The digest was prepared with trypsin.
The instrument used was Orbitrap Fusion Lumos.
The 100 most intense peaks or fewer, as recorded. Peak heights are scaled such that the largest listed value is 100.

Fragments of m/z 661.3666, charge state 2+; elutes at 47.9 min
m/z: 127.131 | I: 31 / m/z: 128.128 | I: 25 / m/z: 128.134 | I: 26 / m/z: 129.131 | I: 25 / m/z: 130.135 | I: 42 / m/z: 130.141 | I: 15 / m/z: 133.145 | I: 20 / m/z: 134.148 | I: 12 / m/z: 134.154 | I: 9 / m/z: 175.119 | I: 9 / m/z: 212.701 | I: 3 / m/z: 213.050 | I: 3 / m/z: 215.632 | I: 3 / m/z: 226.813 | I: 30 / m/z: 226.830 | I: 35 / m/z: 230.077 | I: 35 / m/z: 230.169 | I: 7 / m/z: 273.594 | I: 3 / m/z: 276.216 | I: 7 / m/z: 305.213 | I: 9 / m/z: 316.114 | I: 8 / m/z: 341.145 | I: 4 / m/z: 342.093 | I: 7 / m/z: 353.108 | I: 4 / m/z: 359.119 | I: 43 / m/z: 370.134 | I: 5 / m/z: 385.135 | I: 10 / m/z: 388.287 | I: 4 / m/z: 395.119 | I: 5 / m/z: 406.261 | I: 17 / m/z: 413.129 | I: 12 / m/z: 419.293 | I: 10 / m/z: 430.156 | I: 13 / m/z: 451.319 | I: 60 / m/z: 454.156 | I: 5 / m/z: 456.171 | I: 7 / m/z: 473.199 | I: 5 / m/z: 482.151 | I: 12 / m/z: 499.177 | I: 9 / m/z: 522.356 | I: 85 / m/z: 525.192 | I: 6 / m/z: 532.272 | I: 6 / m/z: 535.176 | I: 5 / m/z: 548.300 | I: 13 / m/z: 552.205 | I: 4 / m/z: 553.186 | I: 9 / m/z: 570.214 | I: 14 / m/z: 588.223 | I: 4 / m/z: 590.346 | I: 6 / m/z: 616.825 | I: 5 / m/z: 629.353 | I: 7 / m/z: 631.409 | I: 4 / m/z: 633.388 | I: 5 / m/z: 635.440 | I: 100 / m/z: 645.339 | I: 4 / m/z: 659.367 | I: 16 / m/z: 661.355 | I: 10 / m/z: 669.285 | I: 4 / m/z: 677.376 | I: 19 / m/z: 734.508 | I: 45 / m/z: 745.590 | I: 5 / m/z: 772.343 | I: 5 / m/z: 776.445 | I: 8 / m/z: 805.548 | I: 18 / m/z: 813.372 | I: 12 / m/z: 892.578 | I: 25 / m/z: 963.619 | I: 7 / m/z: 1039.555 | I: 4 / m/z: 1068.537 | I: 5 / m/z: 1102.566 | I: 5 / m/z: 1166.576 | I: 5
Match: NDEASAVLAK(tmtpro)
Estimated confidence: 99%
Modifications: a TMTpro tag on K10
Molecular formula: C50[13C]7H97N13[15N]2O20
Explained intensity: 67%
Bond coverage: 8 of 9
From protein: Uncharacterized protein (Bd2030, Q6MLI0)
Precursor neutral mass: 1320.719 Da
Order taken from the database: N1-D2
Ions assigned: 451.319 = y1; 522.356 = y2; 635.440 = y3; 734.508 = y4; 805.548 = y5; 892.578 = y6; 963.619 = y7; 230.077 = b2; 359.119 = b3; 430.156 = b4; 588.223 = b6; 213.050 = b2-NH3; 342.093 = b3-NH3; 413.129 = b4-NH3; 499.177 = b5-H2O; 570.214 = b6-H2O; 669.285 = b7-H2O; 316.114 = DEA internal; 305.213 = intact tag; 127.131 = tag reporter; 128.128 = tag reporter; 128.134 = tag reporter; 129.131 = tag reporter; 130.135 = tag reporter; 130.141 = tag reporter; 133.145 = tag reporter; 134.148 = tag reporter; 134.154 = tag reporter